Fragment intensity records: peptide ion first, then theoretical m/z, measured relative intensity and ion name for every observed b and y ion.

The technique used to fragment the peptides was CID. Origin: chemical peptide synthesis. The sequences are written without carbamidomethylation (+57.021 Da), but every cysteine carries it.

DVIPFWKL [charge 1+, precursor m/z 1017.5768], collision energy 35
328.1867	8 [b3]
425.2395	7 [b4]
446.2762	69 [y3]
572.3079	28 [b5]
593.3446	10 [y4]
690.3973	999 [y5]
758.3872	199 [b6]
803.4814	92 [y6]
886.4822	318 [b7]
902.5499	81 [y7]

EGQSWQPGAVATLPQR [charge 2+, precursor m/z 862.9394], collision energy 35
303.1775	8 [y2]
315.1299	10 [b3]
400.2303	381 [y3]
402.1619	27 [b4]
428.2560	6 [y8(2+)]
505.2931	4 [y10(2+)]
513.3143	135 [y4]
569.3224	11 [y11(2+)]
588.2413	38 [b5]
614.3621	95 [y5]
662.3621	11 [y12(2+)]
685.3992	209 [y6]
716.2998	208 [b6]
769.9073	33 [y14(2+)]
784.4676	136 [y7]
798.4181	18 [y15(2+)]
813.3526	23 [b7]
855.5047	186 [y8]
870.3741	8 [b8]
912.5261	19 [y9]
941.4112	46 [b9]
1009.5789	999 [y10]
1040.4796	107 [b10]
1111.5167	51 [b11]
1137.6375	256 [y11]
1212.5643	64 [b12]
1323.7168	40 [y12]
1325.6484	256 [b13]
1410.7488	15 [y13]
1422.7012	4 [b14]
1550.7598	41 [b15]
1595.8289	1 [y15]

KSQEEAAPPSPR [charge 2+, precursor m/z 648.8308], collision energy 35
216.1343	19 [b2]
272.1717	29 [y2]
337.1612	1 [b6(2+)]
344.1928	9 [b3]
359.2037	15 [y3]
421.2061	4 [b8(2+)]
456.2565	55 [y4]
473.2354	24 [b4]
513.2485	4 [b10(2+)]
541.2673	8 [y10(2+)]
553.3093	999 [y5]
602.2780	48 [b5]
624.3464	207 [y6]
673.3151	48 [b6]
695.3835	200 [y7]
744.3522	419 [b7]
824.4261	179 [y8]
841.4050	14 [b8]
938.4578	6 [b9]
953.4687	114 [y9]
1025.4899	40 [b10]
1081.5272	62 [y10]
1122.5426	6 [b11]
1168.5593	220 [y11]

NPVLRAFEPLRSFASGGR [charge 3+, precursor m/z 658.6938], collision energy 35
212.1030	11 [b2]
224.1192	1 [y5(2+)]
232.1404	2 [y2]
289.1619	11 [y3]
311.1714	32 [b3]
326.2005	3 [b6(2+)]
341.1694	5 [y7(2+)]
376.1939	33 [y4]
399.7347	5 [b7(2+)]
419.2199	27 [y8(2+)]
424.2554	16 [b4]
447.2310	80 [y5]
464.2560	9 [b8(2+)]
475.7620	7 [y9(2+)]
524.2883	999 [y10(2+)]
569.3244	13 [b10(2+)]
580.3566	55 [b5]
588.8096	52 [y11(2+)]
594.2994	77 [y6]
647.3749	160 [b11(2+)]
651.3937	8 [b6]
662.3439	22 [y12(2+)]
681.3315	199 [y7]
690.8909	13 [b12(2+)]
697.8624	148 [y13(2+)]
764.4252	20 [b13(2+)]
775.9130	9 [y14(2+)]
798.4621	46 [b7]
799.9437	41 [b14(2+)]
832.4550	23 [y15(2+)]
837.4326	6 [y8]
843.4597	65 [b15(2+)]
871.9705	33 [b16(2+)]
881.9892	16 [y16(2+)]
900.4812	253 [b17(2+)]
927.5047	548 [b8]
930.5156	8 [y17(2+)]
950.5167	1 [y9]
1024.5575	4 [b9]
1047.5695	4 [y10]
1137.6415	17 [b10]
1176.6119	1 [y11]
1293.7427	1 [b11]
1380.7747	1 [b12]

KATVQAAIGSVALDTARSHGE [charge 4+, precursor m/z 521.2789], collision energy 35
148.0604	17 [y1]
151.0972	1 [b3(2+)]
195.7628	2 [y5(3+)]
200.1394	13 [b2]
205.0819	15 [y2]
215.0901	9 [y4(2+)]
219.4419	17 [y6(3+)]
253.1244	5 [y7(3+)]
264.6606	77 [b5(2+)]
291.4667	14 [y8(3+)]
293.1406	7 [y5(2+)]
300.1792	157 [b6(2+)]
301.1870	14 [b3]
328.6592	13 [y6(2+)]
329.1614	30 [y9(3+)]
335.6978	398 [b7(2+)]
342.1408	13 [y3]
352.8405	11 [y10(3+)]
379.1830	43 [y7(2+)]
385.8633	55 [y11(3+)]
392.2398	243 [b8(2+)]
400.2554	80 [b4]
414.8740	66 [y12(3+)]
420.7505	152 [b9(2+)]
429.1729	45 [y4]
433.8811	134 [y13(3+)]
436.6965	70 [y8(2+)]
464.2665	128 [b10(2+)]
471.5758	349 [y14(3+)]
493.2385	268 [y9(2+)]
495.2548	127 [y15(3+)]
513.8007	73 [b11(2+)]
528.7571	372 [y10(2+)]
549.3193	88 [b12(2+)]
561.6201	36 [y17(3+)]
578.2913	189 [y11(2+)]
585.2739	59 [y5]
599.3511	270 [b6]
621.8073	303 [y12(2+)]
626.6779	41 [b19(3+)]
628.3254	105 [y19(3+)]
645.6851	104 [b20(3+)]
650.3180	999 [y13(2+)]
656.3110	52 [y6]
663.3748	25 [b14(2+)]
670.3882	433 [b7]
706.8600	774 [y14(2+)]
742.3786	120 [y15(2+)]
749.4172	8 [b16(2+)]
757.3588	20 [y7]
777.8972	145 [y16(2+)]
783.4723	73 [b8]
827.4678	6 [b17(2+)]
840.4938	27 [b9]
872.3857	15 [y8]
891.4607	4 [y18(2+)]
927.5258	20 [b10]
939.5132	3 [b19(2+)]
977.5031	1 [y20(2+)]
985.4697	1 [y9]
1026.5942	1 [b11]
1056.5068	1 [y10]
1097.6313	1 [b12]

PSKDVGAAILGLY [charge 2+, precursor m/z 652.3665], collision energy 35
182.0812	1 [y1]
185.0921	3 [b2]
295.1652	225 [y2]
313.1870	143 [b3]
328.1741	5 [b7(2+)]
352.1867	160 [y3]
363.6927	17 [b8(2+)]
420.2347	82 [b9(2+)]
428.2140	161 [b4]
465.2708	401 [y4]
476.7767	82 [b10(2+)]
505.2875	639 [b11(2+)]
527.2824	399 [b5]
560.3240	33 [y11(2+)]
561.8295	460 [b12(2+)]
578.3548	293 [y5]
584.3038	161 [b6]
655.3409	24 [b7]
720.4291	39 [y7]
726.3781	488 [b8]
777.4505	197 [y8]
839.4622	999 [b9]
876.5189	106 [y9]
952.5462	932 [b10]
991.5459	53 [y10]
1009.5677	707 [b11]
1119.6409	45 [y11]
1122.6517	101 [b12]
1206.6729	43 [y12]

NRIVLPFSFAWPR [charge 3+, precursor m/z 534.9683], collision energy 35
175.1190	77 [y1]
242.1555	53 [b4(2+)]
265.1477	39 [y4(2+)]
271.1513	37 [b2]
272.1717	133 [y2]
298.6976	66 [b5(2+)]
338.6819	159 [y5(2+)]
347.2239	168 [b6(2+)]
382.1979	193 [y6(2+)]
384.2354	45 [b3]
420.7581	142 [b7(2+)]
458.2510	662 [y3]
464.2742	994 [b8(2+)]
483.3038	299 [b4]
504.2585	702 [y8(2+)]
529.2881	759 [y4]
560.8005	89 [y9(2+)]
573.3269	999 [b10(2+)]
596.3879	541 [b5]
610.3348	82 [y10(2+)]
666.3666	338 [b11(2+)]
666.8768	338 [y11(2+)]
676.3566	832 [y5]
693.4406	135 [b6]
744.9274	90 [y12(2+)]
763.3886	183 [y6]
840.5090	167 [b7]
910.4570	17 [y7]
927.5411	135 [b8]
1007.5098	33 [y8]

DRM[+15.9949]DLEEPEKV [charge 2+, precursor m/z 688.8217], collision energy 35
246.1812	97 [y2]
272.1353	15 [b2]
301.1632	3 [y5(2+)]
324.1445	2 [b5(2+)]
375.2238	16 [y3]
419.1707	22 [b3]
422.2266	3 [y7(2+)]
453.1871	7 [b7(2+)]
472.2766	390 [y4]
479.7400	1 [y8(2+)]
501.7135	13 [b8(2+)]
534.1977	152 [b4]
553.2578	10 [y9(2+)]
566.2348	21 [b9(2+)]
601.3192	136 [y5]
630.2823	133 [b10(2+)]
631.3083	425 [y10(2+)]
647.2817	157 [b5]
730.3618	27 [y6]
776.3243	354 [b6]
843.4458	176 [y7]
905.3669	999 [b7]
958.4728	18 [y8]
1002.4197	32 [b8]
1105.5082	19 [y9]
1131.4623	433 [b9]
1259.5573	15 [b10]
1261.6093	2 [y10]

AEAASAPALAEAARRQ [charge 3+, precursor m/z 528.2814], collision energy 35
201.0870	137 [b2]
230.1430	1 [y3(2+)]
272.1241	68 [b3]
301.1801	2 [y5(2+)]
343.1612	48 [b4]
365.7014	1 [y6(2+)]
401.2199	2 [y7(2+)]
430.1932	18 [b5]
459.2786	1 [y3]
501.2303	19 [b6]
541.8069	142 [y10(2+)]
577.3254	140 [y11(2+)]
598.2831	1 [b7]
620.8415	343 [y12(2+)]
640.8333	1 [b14(2+)]
656.3600	246 [y13(2+)]
691.8786	999 [y14(2+)]
756.3999	10 [y15(2+)]
782.4043	1 [b9]
853.4414	1 [b10]
982.4840	1 [b11]

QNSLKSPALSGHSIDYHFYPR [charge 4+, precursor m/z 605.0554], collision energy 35
175.1190	5 [y1]
240.4590	2 [y5(3+)]
243.1088	12 [b2]
272.1717	20 [y2]
286.1635	7 [b5(2+)]
291.6554	3 [y4(2+)]
330.1408	5 [b3]
333.1557	1 [y7(3+)]
360.1848	97 [y5(2+)]
370.8504	4 [y8(3+)]
378.2060	6 [b7(2+)]
407.5509	11 [b12(3+)]
413.7245	11 [b8(2+)]
435.2350	68 [y3]
436.5616	22 [b13(3+)]
441.7165	999 [y6(2+)]
445.5474	36 [y10(3+)]
464.5546	110 [y11(3+)]
470.2665	23 [b9(2+)]
474.2563	10 [b14(3+)]
493.5652	85 [y12(3+)]
499.2299	32 [y7(2+)]
512.5986	10 [b15(3+)]
513.7825	169 [b10(2+)]
531.2599	61 [y13(3+)]
542.2933	52 [b11(2+)]
554.9390	21 [y14(3+)]
555.7720	32 [y8(2+)]
571.3198	24 [b5]
582.3035	320 [y4]
587.2899	178 [y15(3+)]
599.2880	49 [y9(2+)]
610.8228	22 [b12(2+)]
612.6393	19 [b17(3+)]
654.3387	13 [b13(2+)]
658.9989	91 [y17(3+)]
661.6622	8 [b18(3+)]
667.8174	93 [y10(2+)]
696.3282	482 [y11(2+)]
696.6935	257 [y18(3+)]
716.0166	14 [b19(3+)]
719.3624	28 [y5]
739.8442	205 [y12(2+)]
748.3675	8 [b20(3+)]
755.4046	22 [b7]
763.7186	35 [y20(3+)]
768.3943	598 [b15(2+)]
796.3862	60 [y13(2+)]
826.4418	21 [b8]
849.9259	47 [b16(2+)]
880.4312	41 [y15(2+)]
882.4257	9 [y6]
918.4554	7 [b17(2+)]
923.9472	30 [y16(2+)]
939.5258	13 [b9]
991.9896	4 [b18(2+)]
997.4526	11 [y7]
1026.5579	35 [b10]
1044.5367	3 [y18(2+)]
1073.5212	1 [b19(2+)]
1083.5793	3 [b11]
1110.5367	6 [y8]
1122.0476	1 [b20(2+)]
1145.0742	1 [y20(2+)]
1197.5687	8 [y9]
1220.6382	1 [b12]

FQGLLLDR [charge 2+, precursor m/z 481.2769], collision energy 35
175.1190	16 [y1]
276.1343	361 [b2]
290.1459	50 [y2]
315.2027	2 [y5(2+)]
333.1557	45 [b3]
403.2299	108 [y3]
407.7427	35 [y7(2+)]
446.2398	93 [b4]
516.3140	184 [y4]
559.3239	39 [b5]
629.3981	50 [y5]
672.4079	27 [b6]
686.4196	999 [y6]
787.4349	24 [b7]
814.4781	12 [y7]

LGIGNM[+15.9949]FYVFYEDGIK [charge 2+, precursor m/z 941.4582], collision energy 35
284.1969	5 [b3]
317.2183	119 [y3]
341.2183	8 [b4]
432.2453	103 [y4]
455.2613	36 [b5]
561.2878	188 [y5]
567.2793	29 [y9(2+)]
602.2966	56 [b6]
714.3312	62 [y11(2+)]
724.3512	472 [y6]
749.3651	64 [b7]
771.3527	48 [y12(2+)]
799.8634	173 [y13(2+)]
856.4055	608 [y14(2+)]
871.4196	999 [y7]
884.9162	199 [y15(2+)]
912.4284	265 [b8]
970.4880	563 [y8]
1011.4968	188 [b9]
1133.5514	646 [y9]
1158.5652	113 [b10]
1280.6198	608 [y10]
1321.6285	59 [b11]
1427.6552	142 [y11]
1450.6711	47 [b12]
1541.6981	90 [y12]
1565.6981	114 [b13]
1598.7196	180 [y13]
1622.7196	45 [b14]
1735.8036	45 [b15]

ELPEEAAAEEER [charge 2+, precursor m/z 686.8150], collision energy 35
243.1339	7 [b2]
304.1616	18 [y2]
340.1867	2 [b3]
388.1827	1 [y7(2+)]
433.2041	43 [y3]
452.7040	2 [y8(2+)]
469.2293	3 [b4]
517.2253	1 [y9(2+)]
562.2467	70 [y4]
565.7516	999 [y10(2+)]
598.2719	11 [b5]
622.2937	9 [y11(2+)]
633.2839	124 [y5]
669.3090	33 [b6]
704.3210	103 [y6]
740.3461	26 [b7]
775.3581	71 [y7]
811.3832	24 [b8]
904.4007	33 [y8]
940.4258	15 [b9]
1033.4432	8 [y9]
1069.4684	6 [b10]
1130.4960	61 [y10]
1198.5110	4 [b11]